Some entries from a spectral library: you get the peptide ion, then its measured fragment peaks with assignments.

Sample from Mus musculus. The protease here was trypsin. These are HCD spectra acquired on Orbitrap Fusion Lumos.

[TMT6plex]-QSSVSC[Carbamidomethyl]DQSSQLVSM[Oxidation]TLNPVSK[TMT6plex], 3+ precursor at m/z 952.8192
138.055 25
169.133 57
175.119 34
178.200 173
178.207 45
216.098 60 internal-QS
225.098 40
230.170 223 intact tag
235.074 68 internal-SM[Oxidation]
244.093 44 internal-DQ
249.090 28 internal-M[Oxidation]T
267.109 29
272.172 25
276.065 38 internal-C[Carbamidomethyl]D
285.119 30
311.171 32 internal-NPV
318.112 80 internal-SM[Oxidation]T-H2O
329.183 25 internal-SQL
336.122 63 internal-SM[Oxidation]T
350.694 32
358.229 102 b1
359.701 34
363.097 59 internal-SC[Carbamidomethyl]D
376.276 222 y1
380.123 35
404.124 32 internal-C[Carbamidomethyl]DQ
430.711 40
431.192 25 internal-QSSQ
433.297 25
445.260 45 b2
463.308 420 y2
491.155 54 internal-SC[Carbamidomethyl]DQ
497.230 32
514.283 36 b3-H2O
532.293 137 b3
561.259 54
562.376 97 y3
578.185 24
595.769 89
603.367 88 a4
604.775 217
613.351 76 b4-H2O
630.277 24
630.357 26
631.361 471 b4
638.791 26
639.284 26
641.420 49 y4-H2O
658.427 56
659.429 999 y4
694.309 29
700.383 41 b5-H2O
703.315 33
717.393 30
718.393 263 b5
731.910 39
732.412 43
756.446 45 y5-NH3
768.862 111
773.415 35
773.472 392 y5
784.440 35
850.432 27 a6
860.414 41 b6-H2O
878.424 206 b6
886.555 147 y6
920.935 41
987.604 161 y7
992.452 28
993.451 407 b7
1010.476 32
1015.543 31
1070.639 68 y8-CH4SO
1093.519 45 a8
1121.510 366 b8
1139.660 38
1140.647 40
1157.672 177 y9-CH4SO
1175.571 64
1180.545 53 a9
1190.529 42 b9-H2O
1208.541 177 b9
1209.559 24
1221.670 84 y9
1256.741 40 y10-CH4SO
1267.578 48 a10
1277.561 115 b10-H2O
1295.573 168 b10
1312.598 55
1320.741 25 y10
1395.640 70 a11
1405.622 87 b11-H2O
1419.692 172
1423.632 287 b11
1518.701 27 b12-H2O
1533.733 47
1536.716 173 b12
1616.771 65
1635.787 128 b13
1703.802 28
Reliability: 99%

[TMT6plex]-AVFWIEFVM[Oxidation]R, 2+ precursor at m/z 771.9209
120.081 143 immonium F
143.118 31
155.081 112
159.092 40 immonium W
169.133 26
171.113 29
171.149 165
172.108 32
175.119 93 y1
178.198 48
178.205 167
183.113 28
183.149 107
185.092 27
187.144 141
188.160 28
197.129 28
199.107 29
199.144 167
201.123 35
211.144 135
215.139 117
230.170 405 intact tag
240.170 46
241.129 36
258.156 29 y2-CH4SO
263.192 31
268.166 135
273.213 91 a1
280.166 26
282.181 210
286.176 91
294.181 27
296.197 69
300.168 34
300.192 188
301.207 221 b1
301.689 57
302.150 35
311.208 30
312.192 35
324.228 53
334.155 28
339.203 35
353.218 35
367.234 28
367.271 39
372.281 69 a2
376.276 384
385.245 90
387.240 60
395.265 68
400.276 175 b2
407.266 60
415.234 79
429.213 31
458.276 42
485.317 27
486.271 76
504.293 95 y4-CH4SO
505.319 155
509.316 28
515.302 26
519.350 48 a3
547.345 242 b3
569.309 88
587.319 50
588.322 52
602.371 935
633.335 51 y5-CH4SO
705.429 80 a4
715.456 76
716.458 76
733.424 271 b4
739.922 999 parent-CH4SO²⁺
746.421 52 y6-CH4SO
764.409 31
780.449 32
798.459 36
816.502 38
817.506 52
818.511 61 a5
846.508 181 b5
917.550 41
918.554 66
932.499 106 y7-CH4SO
947.554 27 a6
975.550 337 b6
1079.567 199 y8-CH4SO
1094.624 90 a7
1122.618 138 b7
1178.636 166 y9-CH4SO
1193.691 63 a8
1221.689 50 b8
1242.780 27
1249.674 132
1320.710 141
1321.707 258
1323.719 174
1324.717 241
Reliability: 99%

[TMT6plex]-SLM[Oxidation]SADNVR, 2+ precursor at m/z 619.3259
158.092 15 y1-NH3
175.119 65 y1
178.202 40
186.123 13
230.170 106 intact tag
247.197 17
257.161 13 y2-NH3
274.187 12 y2
289.207 52 a1
317.202 56 b1
361.210 11
371.204 22 y3-NH3
376.276 30
388.230 153 y3
402.291 49 a2
430.286 39 b2
490.253 19
513.323 29 b3-CH4SO
552.286 57
574.294 32 y5
577.322 13 b3
578.320 26
587.325 999 parent-CH4SO²⁺
600.355 27 b4-CH4SO
610.320 17 parent-H2O²⁺
611.812 43
661.325 38 y6
669.294 27
671.392 22 b5-CH4SO
733.339 10
744.363 52 y7-CH4SO
775.368 44
786.418 160 b6-CH4SO
850.417 29 b6
857.446 47 y8-CH4SO
862.380 10
872.466 12
877.446 15
880.391 13
900.461 80 b7-CH4SO
944.478 48
964.459 20 b7
971.535 10
998.490 12
999.527 25 b8-CH4SO
1001.503 17
1008.485 18
1015.515 84
1018.525 92
1019.522 120
1065.502 13
1079.521 39
1082.531 51
1083.527 53
Reliability: 99%

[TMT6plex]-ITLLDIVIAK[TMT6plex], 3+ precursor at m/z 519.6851
120.078 11
120.081 193
132.102 52
136.076 17
143.118 32
154.123 23
157.133 16
171.149 14
178.202 378
185.165 37 internal-IV-CO
189.123 36
194.960 15
201.123 26
205.097 16
210.025 23
213.160 12 internal-IV
216.605 12
230.170 179 intact tag
245.181 32
248.180 19
256.148 18
262.118 18
263.191 176
267.243 15
292.129 14
299.062 24
301.244 16
315.258 20 a1
322.910 14
329.238 32
330.217 14
331.898 15
343.254 42 b1
365.697 16
376.276 333 y1
383.569 16
400.276 89
414.583 16
423.756 13
436.211 13
444.302 74 b2
447.313 487 y2
471.350 23
489.360 19
494.281 21
499.344 196
539.334 13
539.373 19 b3-H2O
548.324 50
557.386 161 b3
560.397 331 y3
618.417 44
634.405 22
646.375 25
646.412 192
659.466 73 y4
670.470 79 b4
695.389 25
713.511 16
765.486 21
785.497 999 b5
785.553 23
793.479 27
850.505 29
870.585 36 a6
898.580 202 b6
907.523 30
997.648 42 b7
1431.415 16
Reliability: 99%